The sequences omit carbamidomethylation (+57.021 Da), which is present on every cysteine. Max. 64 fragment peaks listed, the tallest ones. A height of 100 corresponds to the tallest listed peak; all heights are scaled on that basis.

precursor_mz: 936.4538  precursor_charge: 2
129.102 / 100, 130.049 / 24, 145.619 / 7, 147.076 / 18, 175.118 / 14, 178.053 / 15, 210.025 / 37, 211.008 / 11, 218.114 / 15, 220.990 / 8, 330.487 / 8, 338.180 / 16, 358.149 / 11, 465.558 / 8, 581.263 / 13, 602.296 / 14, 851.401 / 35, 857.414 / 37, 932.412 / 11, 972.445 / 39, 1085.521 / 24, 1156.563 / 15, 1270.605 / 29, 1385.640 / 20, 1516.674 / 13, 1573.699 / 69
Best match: GLKGMDNAIDLYNEYR
Assignment confidence: 0.99
Lower-ranked matches: nothing close
Mods: none; Calculated monoisotopic mass: 1870.8883 Da; Cleavages seen: 12 of 15; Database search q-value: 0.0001; Residues whose order the peaks leave open: G1-L2, L11-Y12, N13-E14
Peak labels:
129.102 / 100 unassigned, 130.049 / 24 unassigned, 145.619 / 7 unassigned, 147.076 / 18 unassigned, 175.118 / 14 y1, 178.053 / 15 unassigned, 210.025 / 37 unassigned, 211.008 / 11 unassigned, 218.114 / 15 unassigned, 220.990 / 8 unassigned, 330.487 / 8 unassigned, 338.180 / 16 y2, 358.149 / 11 unassigned, 465.558 / 8 unassigned, 581.263 / 13 y4, 602.296 / 14 b6, 851.401 / 35 y14++, 857.414 / 37 y6, 932.412 / 11 unassigned, 972.445 / 39 y7, 1085.521 / 24 y8, 1156.563 / 15 y9, 1270.605 / 29 y10, 1385.640 / 20 y11, 1516.674 / 13 y12, 1573.699 / 69 y13

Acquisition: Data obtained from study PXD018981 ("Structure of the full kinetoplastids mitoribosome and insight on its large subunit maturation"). The study's record names Leishmania tarentolae and Trypanosoma cruzi cruzi. The proteins were cleaved with trypsin. Instrument | Q Exactive.